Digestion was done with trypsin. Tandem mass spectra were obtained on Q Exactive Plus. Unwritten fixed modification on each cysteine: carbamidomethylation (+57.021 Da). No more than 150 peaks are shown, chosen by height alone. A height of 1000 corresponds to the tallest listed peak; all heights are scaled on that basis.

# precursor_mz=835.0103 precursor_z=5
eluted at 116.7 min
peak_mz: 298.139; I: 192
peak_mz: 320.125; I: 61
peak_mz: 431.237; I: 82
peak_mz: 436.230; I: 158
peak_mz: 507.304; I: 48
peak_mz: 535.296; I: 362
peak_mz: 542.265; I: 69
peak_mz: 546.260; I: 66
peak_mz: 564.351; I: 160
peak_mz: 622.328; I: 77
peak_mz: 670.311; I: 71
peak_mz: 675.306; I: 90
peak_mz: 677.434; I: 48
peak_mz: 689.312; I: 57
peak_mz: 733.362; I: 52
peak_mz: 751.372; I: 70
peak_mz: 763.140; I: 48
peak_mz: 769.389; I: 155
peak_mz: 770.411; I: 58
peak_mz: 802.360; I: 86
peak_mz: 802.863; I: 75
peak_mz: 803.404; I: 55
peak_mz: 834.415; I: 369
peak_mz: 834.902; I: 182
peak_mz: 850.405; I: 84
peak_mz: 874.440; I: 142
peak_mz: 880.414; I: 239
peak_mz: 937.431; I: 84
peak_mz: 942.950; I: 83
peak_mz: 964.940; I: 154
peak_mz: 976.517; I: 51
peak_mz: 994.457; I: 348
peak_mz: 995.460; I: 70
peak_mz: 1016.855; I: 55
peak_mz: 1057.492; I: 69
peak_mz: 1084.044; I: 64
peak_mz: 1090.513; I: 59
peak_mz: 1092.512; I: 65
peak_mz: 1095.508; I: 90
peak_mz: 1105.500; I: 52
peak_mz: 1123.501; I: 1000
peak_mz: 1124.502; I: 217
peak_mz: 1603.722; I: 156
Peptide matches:
  AQVHVSEEGGEPEAMLQVLGPKPALPEGTEDTAKEDAANR [90%]
Chemical formula: C176H284N50O65S
Matched intensity: 74%
Precursor neutral mass: 4170.015 Da
Order not shown by the fragments: A1-H4, P12-L19, G20-K22, P23-L25, P26-E27, G28-E30, D31-T32, A37-R40
Ions assigned:
y(4): 431.237
y(5) +D: 546.260
y(6) +E: 675.306
y(7) +K: 803.404
y(8) +A: 874.440
y(10) +DT: 1090.513
y(13)^2+ +GTE: 689.312
y(15) +PE: 1603.722
y(15)^2+: 802.360
y(18)^2+ +PAL: 942.950
y(21)^2+ +GPK: 1084.044
y(29)^3+: 1016.855
b(4): 436.230
b(5) +V: 535.296
b(6) +S: 622.328
b(7) +E: 751.372
b(8) +E: 880.414
b(9) +G: 937.431
b(10) +G: 994.457
b(11) +E: 1123.501
y(16)-NH3^2+: 850.405
b(7)-H2O: 733.362
b(11)-H2O: 1105.500
a(5): 507.304
a(11): 1095.508
internal-PEA: 298.139
internal-PEAML: 542.265
y(15)^2+ isotope: 802.863
b(10) isotope: 995.460
b(11) isotope: 1124.502